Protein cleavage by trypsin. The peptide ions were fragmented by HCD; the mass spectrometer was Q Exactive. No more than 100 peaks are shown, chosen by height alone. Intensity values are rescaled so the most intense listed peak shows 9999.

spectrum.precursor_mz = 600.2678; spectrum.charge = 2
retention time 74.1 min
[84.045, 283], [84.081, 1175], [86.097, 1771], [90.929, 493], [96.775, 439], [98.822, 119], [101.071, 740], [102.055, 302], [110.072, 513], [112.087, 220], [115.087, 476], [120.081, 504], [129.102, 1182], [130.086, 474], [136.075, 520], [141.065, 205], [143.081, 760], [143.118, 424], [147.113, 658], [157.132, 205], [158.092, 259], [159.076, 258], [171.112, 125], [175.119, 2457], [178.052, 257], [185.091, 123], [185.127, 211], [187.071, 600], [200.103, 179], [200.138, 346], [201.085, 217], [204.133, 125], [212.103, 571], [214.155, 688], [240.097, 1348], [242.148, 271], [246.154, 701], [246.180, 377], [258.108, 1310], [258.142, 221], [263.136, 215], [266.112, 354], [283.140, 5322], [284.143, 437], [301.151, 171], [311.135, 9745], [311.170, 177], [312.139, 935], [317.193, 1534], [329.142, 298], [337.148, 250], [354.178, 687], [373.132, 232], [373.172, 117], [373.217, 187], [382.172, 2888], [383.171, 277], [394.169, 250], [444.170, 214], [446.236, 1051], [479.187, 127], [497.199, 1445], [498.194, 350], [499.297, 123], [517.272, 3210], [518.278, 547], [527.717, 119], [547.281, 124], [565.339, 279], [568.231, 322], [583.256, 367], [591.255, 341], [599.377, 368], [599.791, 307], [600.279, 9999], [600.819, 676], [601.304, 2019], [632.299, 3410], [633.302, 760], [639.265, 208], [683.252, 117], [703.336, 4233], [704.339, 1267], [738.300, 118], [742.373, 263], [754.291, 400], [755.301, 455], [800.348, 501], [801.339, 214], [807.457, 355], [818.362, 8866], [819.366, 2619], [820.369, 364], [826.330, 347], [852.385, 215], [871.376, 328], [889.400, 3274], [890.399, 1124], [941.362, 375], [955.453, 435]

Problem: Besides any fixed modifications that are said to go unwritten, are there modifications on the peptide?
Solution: Yes, modified as follows: cyclisation to pyroglutamate on the N-terminus.

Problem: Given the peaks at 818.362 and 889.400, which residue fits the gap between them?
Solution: The peaks are 71.038 apart, matching alanine (A) with residue mass 71.037.

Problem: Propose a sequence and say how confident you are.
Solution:
- (pyro)-QGAAADADAEAAR (99%)

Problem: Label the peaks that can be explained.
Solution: 84.05 is a1 | 101.07 is Q immonium | 102.06 is E immonium | 112.09 is R-NH3 immonium | 115.09 is int AA-CO | 141.07 is a2 | 143.08 is int AA | 158.09 is y1-NH3 | 159.08 is int AD-CO | 175.12 is y1 | 187.07 is int AD | 200.10 is int GAA | 201.09 is int AE | 212.10 is a3 | 240.10 is b3 | 246.15 is y2 | 258.11 is int AAD | 283.14 is a4 | 284.14 is a4+i | 311.14 is b4 | 312.14 is b4+i | 317.19 is y3 | 329.14 is int AAAD | 354.18 is a5 | 373.13 is int ADAD | 382.17 is b5 | 446.24 is y4 | 479.19 is b6-H2O | 497.20 is b6 | 517.27 is y5 | 518.28 is y5+i | 568.23 is b7 | 632.30 is y6 | 633.30 is y6+i | 703.34 is y7 | 704.34 is y7+i | 800.35 is y8-H2O | 801.34 is y8-NH3 | 818.36 is y8 | 819.37 is y8+i | 820.37 is y8+2i | 889.40 is y9 | 890.40 is y9+i

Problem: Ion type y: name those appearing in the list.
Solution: y1, y2, y3, y4, y5, y6, y7, y8 and y9.